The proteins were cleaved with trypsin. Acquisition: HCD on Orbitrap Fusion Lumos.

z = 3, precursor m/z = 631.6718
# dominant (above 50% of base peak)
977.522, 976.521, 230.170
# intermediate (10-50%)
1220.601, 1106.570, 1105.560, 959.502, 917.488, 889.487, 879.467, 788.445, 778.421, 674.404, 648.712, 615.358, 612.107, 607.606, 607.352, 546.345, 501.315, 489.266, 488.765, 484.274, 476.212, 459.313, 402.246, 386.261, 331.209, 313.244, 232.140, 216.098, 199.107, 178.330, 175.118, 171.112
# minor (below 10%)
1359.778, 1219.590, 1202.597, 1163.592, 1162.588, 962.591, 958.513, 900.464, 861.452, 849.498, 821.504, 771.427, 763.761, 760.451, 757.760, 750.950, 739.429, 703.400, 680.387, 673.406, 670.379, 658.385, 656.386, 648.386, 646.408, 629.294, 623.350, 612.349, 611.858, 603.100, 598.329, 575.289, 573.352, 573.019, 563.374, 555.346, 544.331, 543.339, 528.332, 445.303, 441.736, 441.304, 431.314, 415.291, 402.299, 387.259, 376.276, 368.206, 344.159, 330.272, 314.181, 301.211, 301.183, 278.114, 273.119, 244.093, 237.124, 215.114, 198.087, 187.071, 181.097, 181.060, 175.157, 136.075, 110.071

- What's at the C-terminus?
  That is arginine (R).

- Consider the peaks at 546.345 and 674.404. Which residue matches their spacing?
  Difference 128.059, in line with glutamine (Q) (residue mass 128.059).

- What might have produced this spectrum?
  TK[+229.1629]SQGGEPTYNVAVGR (confidence 99%)

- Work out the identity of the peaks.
  977.522 = y9 iso1, 976.521 = y9, 230.170 = cleaved tag, 459.313 = b2, 917.488 = b7, 778.421 = y7, 615.358 = y6, 402.246 = y4, 879.467 = y8, 171.112 = int(VA), 501.315 = y5, 788.445 = b6, 674.404 = b4, 546.345 = b3, 232.140 = y2, 489.266 = y9++ iso1, 199.107 = int(PT), 488.765 = y9++, 1105.560 = y10, 175.118 = y1, 959.502 = y9-NH3, 331.209 = y3, 216.098 = int(SQ), 476.212 = int(PTYN), 136.075 = immonium Y, 958.513 = y9-H2O, 181.097 = int(PT-H2O), 244.093 = int(GGE), 573.352 = int(K[+229.1629]SQ), 646.408 = a4, 598.329 = y6-NH3, 441.304 = b2-H2O, 187.071 = int(GE), 900.464 = b7-NH3, 215.114 = y2-NH3, 760.451 = a6, 528.332 = b3-H2O, 198.087 = int(SQ-H2O), 314.181 = y3-NH3, 1163.592 = y11 iso1, 1162.588 = y11, 861.452 = y8-H2O, 555.346 = int(K[+229.1629]SQ-H2O), 771.427 = b6-NH3, 431.314 = a2, 273.119 = int(SQG), 656.386 = b4-H2O, 278.114 = int(YN)

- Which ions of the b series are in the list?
  b2, b3, b4, b6 and b7.

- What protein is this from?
  Profilin-2 (PFN2, P35080), residues 90 to 105.

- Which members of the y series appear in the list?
  y1, y2, y3, y4, y5, y6, y7, y8, y9, y10 and y11.

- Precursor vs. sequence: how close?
  Theoretical m/z 631.6724; mass error -1.0 ppm.